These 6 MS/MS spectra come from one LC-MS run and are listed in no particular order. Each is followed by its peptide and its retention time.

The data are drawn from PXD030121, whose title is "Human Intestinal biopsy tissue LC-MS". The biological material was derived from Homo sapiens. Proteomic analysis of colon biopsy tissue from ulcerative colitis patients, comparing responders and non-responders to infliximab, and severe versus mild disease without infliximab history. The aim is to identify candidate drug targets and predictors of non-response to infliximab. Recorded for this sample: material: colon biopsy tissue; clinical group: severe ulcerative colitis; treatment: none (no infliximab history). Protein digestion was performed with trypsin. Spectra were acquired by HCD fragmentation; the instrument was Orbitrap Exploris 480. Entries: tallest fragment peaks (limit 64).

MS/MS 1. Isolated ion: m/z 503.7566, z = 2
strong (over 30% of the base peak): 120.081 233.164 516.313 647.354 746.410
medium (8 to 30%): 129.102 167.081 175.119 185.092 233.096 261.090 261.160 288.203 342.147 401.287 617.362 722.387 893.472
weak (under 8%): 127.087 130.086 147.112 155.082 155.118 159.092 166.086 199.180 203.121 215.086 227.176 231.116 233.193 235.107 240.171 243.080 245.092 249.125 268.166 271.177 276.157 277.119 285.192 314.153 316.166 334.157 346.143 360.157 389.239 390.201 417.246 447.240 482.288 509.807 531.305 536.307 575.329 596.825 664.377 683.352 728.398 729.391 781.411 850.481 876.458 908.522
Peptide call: EMVMDILR
Est. probability: 99%
Assignments:
- 175.12: y1 +R
- 288.20: y2 +L
- 401.29: y3 +I
- 516.31: y4 +D
- 647.35: y5 +M
- 261.09: b2 +EM
- 360.16: b3 +V
- 271.18: y2-NH3
- 729.39: y6-NH3
- 243.08: b2-H2O
- 342.15: b3-H2O
- 233.10: a2
- 199.18: int(IL-CO)
- 203.12: int(MV-CO)
- 227.18: int(IL)
- 231.12: int(MV)
- 346.14: int(VMD)
Elution time: 60.3 minutes

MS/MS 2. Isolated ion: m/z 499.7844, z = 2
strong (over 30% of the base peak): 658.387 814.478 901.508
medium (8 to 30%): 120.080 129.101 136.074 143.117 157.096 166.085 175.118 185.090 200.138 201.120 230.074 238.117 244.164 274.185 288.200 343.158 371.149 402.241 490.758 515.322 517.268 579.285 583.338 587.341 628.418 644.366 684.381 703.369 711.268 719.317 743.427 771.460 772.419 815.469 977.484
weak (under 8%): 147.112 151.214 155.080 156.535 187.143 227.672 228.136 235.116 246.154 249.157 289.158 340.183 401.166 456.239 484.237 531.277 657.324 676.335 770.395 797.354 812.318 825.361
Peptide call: PSADLILNR
Est. probability: 99%
Assignments:
- 175.12: y1 +R
- 289.16: y2 +N
- 402.24: y3 +L
- 515.32: y4 +I
- 628.42: y5 +L
- 743.43: y6 +D
- 814.48: y7 +A
- 901.51: y8 +S
- 185.09: b2 +PS
- 371.15: b4 +AD
- 484.24: b5 +L
- 238.12: b3-H2O
- 157.10: a2
- 228.14: a3
- 343.16: a4
- 456.24: a5
Elution time: 33.3 minutes

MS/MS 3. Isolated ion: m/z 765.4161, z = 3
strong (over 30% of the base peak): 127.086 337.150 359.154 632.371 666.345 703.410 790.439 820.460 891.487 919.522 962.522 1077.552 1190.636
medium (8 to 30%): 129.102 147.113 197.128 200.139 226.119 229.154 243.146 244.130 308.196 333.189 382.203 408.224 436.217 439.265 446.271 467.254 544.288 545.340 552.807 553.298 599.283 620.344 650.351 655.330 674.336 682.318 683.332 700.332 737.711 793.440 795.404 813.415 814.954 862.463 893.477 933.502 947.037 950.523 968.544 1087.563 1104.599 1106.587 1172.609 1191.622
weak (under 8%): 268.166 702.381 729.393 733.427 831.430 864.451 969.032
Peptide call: DKDPPIPVAK[Carbamyl]IDATSASVLASR
Est. probability: 90%
Assignments:
- 333.19: y3 +ASR
- 446.27: y4 +L
- 545.34: y5 +V
- 632.37: y6 +S
- 703.41: y7 +A
- 790.44: y8 +S
- 891.49: y9 +T
- 962.52: y10 +A
- 1077.55: y11 +D
- 1190.64: y12 +I
- 814.95: y16(2+)
- 968.54: y19(2+) +PPI
- 244.13: b2 +DK
- 359.15: b3 +D
- 666.35: b6 +PPI
- 382.20: b7(2+) +P
- 862.46: b8 +V
- 933.50: b9 +A
- 467.25: b9(2+)
- 1104.60: b10 +K[Carbamyl]
- 552.81: b10(2+)
- 702.38: b13(2+) +IDA
- 226.12: b2-H2O
- 1087.56: b10-NH3
- 544.29: b10-NH3(2+)
- 197.13: int(PV)
- 243.15: int(AK[Carbamyl])
- 268.17: int(PVA)
- 308.20: int(PPI)
- 439.27: int(PVAK[Carbamyl])
Elution time: 72.8 minutes

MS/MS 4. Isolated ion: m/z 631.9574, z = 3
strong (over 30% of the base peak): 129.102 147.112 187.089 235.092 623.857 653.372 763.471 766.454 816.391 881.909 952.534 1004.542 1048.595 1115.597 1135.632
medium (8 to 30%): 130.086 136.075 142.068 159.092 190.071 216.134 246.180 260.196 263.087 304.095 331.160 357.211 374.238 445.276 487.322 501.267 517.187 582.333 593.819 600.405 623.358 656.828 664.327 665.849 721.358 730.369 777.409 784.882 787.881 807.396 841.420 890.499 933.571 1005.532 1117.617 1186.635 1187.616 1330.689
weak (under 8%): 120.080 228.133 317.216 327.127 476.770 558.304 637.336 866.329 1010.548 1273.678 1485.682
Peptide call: MMGDEGSAYWIAHQAVK
Est. probability: 99%
Assignments:
- 147.11: y1 +K
- 246.18: y2 +V
- 317.22: y3 +A
- 445.28: y4 +Q
- 582.33: y5 +H
- 653.37: y6 +A
- 766.45: y7 +I
- 952.53: y8 +W
- 476.77: y8(2+)
- 1115.60: y9 +Y
- 558.30: y9(2+)
- 1186.64: y10 +A
- 593.82: y10(2+)
- 637.34: y11(2+) +S
- 1330.69: y12 +G
- 665.85: y12(2+)
- 730.37: y13(2+) +E
- 787.88: y14(2+) +D
- 816.39: y15(2+) +G
- 881.91: y16(2+) +M
- 263.09: b2 +MM
- 129.10: y1-H2O
- 130.09: y1-NH3
- 721.36: y13-H2O(2+)
- 235.09: a2
- 304.10: int(MGD)
- 136.08: Y immonium
- 159.09: W immonium
Elution time: 47.6 minutes

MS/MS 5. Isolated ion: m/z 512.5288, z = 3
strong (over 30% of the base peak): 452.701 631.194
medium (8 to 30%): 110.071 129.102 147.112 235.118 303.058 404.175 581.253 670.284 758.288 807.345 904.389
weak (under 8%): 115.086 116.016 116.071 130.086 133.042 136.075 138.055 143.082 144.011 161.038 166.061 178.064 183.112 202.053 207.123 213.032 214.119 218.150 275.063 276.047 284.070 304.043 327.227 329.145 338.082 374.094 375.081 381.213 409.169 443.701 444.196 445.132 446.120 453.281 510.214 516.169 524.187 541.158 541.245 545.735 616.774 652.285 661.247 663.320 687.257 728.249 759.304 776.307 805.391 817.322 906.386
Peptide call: C[Pyro-carbamidomethyl]C[Carbamidomethyl]AAADPHEC[Carbamidomethyl]YAK
Est. probability: 90%
Assignments:
- 147.11: y1 +K
- 218.15: y2 +A
- 381.21: y3 +Y
- 541.25: y4 +C[Carbamidomethyl]
- 670.28: y5 +E
- 807.35: y6 +H
- 404.18: y6(2+)
- 904.39: y7 +P
- 452.70: y7(2+)
- 510.21: y8(2+) +D
- 545.74: y9(2+) +A
- 581.25: y10(2+) +A
- 616.77: y11(2+) +A
- 304.04: b2 +C[Pyro-carbamidomethyl]C[Carbamidomethyl]
- 375.08: b3 +A
- 446.12: b4 +A
- 129.10: y1-H2O
- 130.09: y1-NH3
- 652.29: y5-H2O
- 443.70: y7-H2O(2+)
- 444.20: y7-NH3(2+)
- 116.02: a1
- 276.05: a2
- 115.09: int(AA-CO)
- 143.08: int(AA)
- 207.12: int(PH-CO)
- 214.12: int(AAA)
- 235.12: int(PH)
- 329.15: int(AAAD)
- 687.26: int(PHEC[Carbamidomethyl]Y)
- 758.29: int(PHEC[Carbamidomethyl]YA)
- 110.07: H immonium
- 133.04: C(cam) immonium
- 136.08: Y immonium
Elution time: 7.3 minutes

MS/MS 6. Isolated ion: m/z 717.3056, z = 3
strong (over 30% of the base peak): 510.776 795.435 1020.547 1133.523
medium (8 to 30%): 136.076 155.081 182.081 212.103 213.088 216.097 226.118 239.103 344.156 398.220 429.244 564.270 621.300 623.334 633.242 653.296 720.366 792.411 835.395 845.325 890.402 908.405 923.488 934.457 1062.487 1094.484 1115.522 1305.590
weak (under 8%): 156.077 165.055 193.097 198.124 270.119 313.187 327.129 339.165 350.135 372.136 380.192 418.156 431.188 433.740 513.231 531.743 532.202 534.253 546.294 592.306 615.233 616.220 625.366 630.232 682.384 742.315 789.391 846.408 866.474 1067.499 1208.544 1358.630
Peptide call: SQQSSDPDPNC[Carbamidomethyl]VDRPVEGY
Est. probability: 99%
Assignments:
- 182.08: y1 +Y
- 239.10: y2 +G
- 564.27: y5 +PVE
- 720.37: y6 +R
- 835.40: y7 +D
- 934.46: y8 +V
- 1094.48: y9 +C[Carbamidomethyl]
- 1208.54: y10 +N
- 1305.59: y11 +P
- 653.30: y11(2+)
- 216.10: b2 +SQ
- 344.16: b3 +Q
- 431.19: b4 +S
- 633.24: b6 +SD
- 845.33: b8 +PD
- 350.14: y3-H2O
- 327.13: b3-NH3
- 615.23: b6-H2O
- 616.22: b6-NH3
- 418.16: int(QSSD)
- 136.08: Y immonium
Elution time: 27.4 minutes